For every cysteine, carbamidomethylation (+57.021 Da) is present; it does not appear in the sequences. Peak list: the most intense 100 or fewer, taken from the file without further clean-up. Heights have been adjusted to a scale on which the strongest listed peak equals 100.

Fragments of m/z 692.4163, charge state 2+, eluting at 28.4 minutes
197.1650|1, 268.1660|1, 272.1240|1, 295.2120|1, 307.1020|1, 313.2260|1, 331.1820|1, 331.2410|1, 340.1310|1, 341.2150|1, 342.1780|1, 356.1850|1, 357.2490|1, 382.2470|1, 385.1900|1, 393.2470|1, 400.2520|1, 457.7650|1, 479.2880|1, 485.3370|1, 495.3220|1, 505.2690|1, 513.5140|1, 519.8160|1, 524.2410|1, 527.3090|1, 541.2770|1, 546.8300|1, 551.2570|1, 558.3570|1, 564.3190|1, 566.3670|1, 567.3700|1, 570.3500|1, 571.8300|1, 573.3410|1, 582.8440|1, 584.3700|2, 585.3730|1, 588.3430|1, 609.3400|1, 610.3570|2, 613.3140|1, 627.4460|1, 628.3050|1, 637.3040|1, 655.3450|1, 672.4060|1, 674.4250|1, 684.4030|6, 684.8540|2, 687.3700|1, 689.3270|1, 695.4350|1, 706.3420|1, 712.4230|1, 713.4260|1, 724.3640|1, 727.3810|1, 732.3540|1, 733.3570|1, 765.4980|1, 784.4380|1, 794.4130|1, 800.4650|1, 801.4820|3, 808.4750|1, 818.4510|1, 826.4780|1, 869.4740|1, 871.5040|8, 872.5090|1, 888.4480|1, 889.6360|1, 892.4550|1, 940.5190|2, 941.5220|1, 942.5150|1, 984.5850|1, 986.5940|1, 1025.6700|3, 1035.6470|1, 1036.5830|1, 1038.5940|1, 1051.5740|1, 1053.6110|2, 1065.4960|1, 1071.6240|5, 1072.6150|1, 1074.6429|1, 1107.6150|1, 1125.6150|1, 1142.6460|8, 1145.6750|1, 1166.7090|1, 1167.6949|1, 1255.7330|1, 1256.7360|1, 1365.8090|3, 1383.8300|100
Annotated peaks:
m/z 295.2120: b3-H2O
m/z 313.2260: b3
m/z 331.2410: y3
m/z 342.1780: internal-NNL
m/z 382.2470: b4-H2O
m/z 400.2520: b4
m/z 495.3220: b5-H2O
m/z 527.3090: b10++
m/z 558.3570: y5
m/z 566.3670: b6-H2O
m/z 567.3700: b6-H2O iso1
m/z 571.8300: y11++
m/z 584.3700: b6
m/z 585.3730: b6 iso1
m/z 610.3570: b12-H2O++
m/z 672.4060: y6
m/z 712.4230: b7
m/z 713.4260: b7 iso1
m/z 800.4650: y7
m/z 808.4750: b8-H2O
m/z 826.4780: b8
m/z 871.5040: y8
m/z 872.5090: y8 iso1
m/z 940.5190: b9
m/z 941.5220: b9 iso1
m/z 984.5850: y9
m/z 1036.5830: b10-NH3
m/z 1053.6110: b10
m/z 1071.6240: y10
m/z 1125.6150: y11-NH3
m/z 1142.6460: y11
m/z 1166.7090: b11
m/z 1255.7330: y12
m/z 1256.7360: y12 iso1
m/z 1383.8300: parent
First choice: KIASLAQNNLLAK
Est. probability: 99%
Mods: none; Elemental formula: C61H110N18O18; Precursor error: -4.7 ppm; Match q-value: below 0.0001; From protein: Release factor glutamine methyltransferase (prmC, A5F9R7); Location: 228-240; Order not fixed by the main ion series: A12-K13

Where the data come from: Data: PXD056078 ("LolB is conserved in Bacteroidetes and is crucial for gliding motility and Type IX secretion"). Organism(s): Flavobacterium johnsoniae. enzyme=trypsin. The mass spectrometer was timsTOF Pro.